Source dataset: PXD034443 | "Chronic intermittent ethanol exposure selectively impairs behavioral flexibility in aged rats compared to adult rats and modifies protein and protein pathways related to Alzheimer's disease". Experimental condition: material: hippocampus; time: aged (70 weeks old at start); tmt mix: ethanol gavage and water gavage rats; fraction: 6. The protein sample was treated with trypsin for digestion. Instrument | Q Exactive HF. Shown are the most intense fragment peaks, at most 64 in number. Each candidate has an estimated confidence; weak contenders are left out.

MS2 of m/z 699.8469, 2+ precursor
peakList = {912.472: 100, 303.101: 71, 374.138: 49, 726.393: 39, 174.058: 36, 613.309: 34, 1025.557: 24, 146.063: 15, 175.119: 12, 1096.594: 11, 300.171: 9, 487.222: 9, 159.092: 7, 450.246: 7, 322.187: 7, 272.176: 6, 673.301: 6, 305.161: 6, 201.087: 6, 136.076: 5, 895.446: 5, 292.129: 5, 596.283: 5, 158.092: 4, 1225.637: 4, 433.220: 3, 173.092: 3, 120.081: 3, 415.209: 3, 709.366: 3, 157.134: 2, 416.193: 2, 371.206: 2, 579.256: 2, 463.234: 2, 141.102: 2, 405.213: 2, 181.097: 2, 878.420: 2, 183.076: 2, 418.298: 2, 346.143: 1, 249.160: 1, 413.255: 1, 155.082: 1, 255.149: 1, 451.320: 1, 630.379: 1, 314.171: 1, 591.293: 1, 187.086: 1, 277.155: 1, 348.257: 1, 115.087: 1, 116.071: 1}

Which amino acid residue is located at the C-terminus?
Arginine, written R.

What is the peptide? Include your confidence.
[Acetyl]-MEAIWIYQFR, probability 99%

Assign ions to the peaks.
175.119: y1 | 322.187: y2 | 450.246: y3 | 613.309: y4 | 726.393: y5 | 912.472: y6 | 1025.557: y7 | 1096.594: y8 | 1225.637: y9 | 174.058: b1 | 303.101: b2 | 374.138: b3 | 487.222: b4 | 673.301: b5 | 158.092: y1-NH3 | 305.161: y2-NH3 | 433.220: y3-NH3 | 596.283: y4-NH3 | 709.366: y5-NH3 | 895.446: y6-NH3 | 146.063: a1 | 346.143: a3 | 173.092: internal EA-CO | 183.076: internal EA-H2O | 201.087: internal EA | 249.160: internal IY-CO | 272.176: internal IW-CO | 277.155: internal IY | 292.129: internal YQ | 300.171: internal IW | 314.171: internal EAI | 371.206: internal AIW | 405.213: internal IYQ | 413.255: internal IWI | 463.234: internal WIY | 591.293: internal WIYQ | 120.081: F immonium | 136.076: Y immonium | 159.092: W immonium

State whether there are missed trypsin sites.
Zero.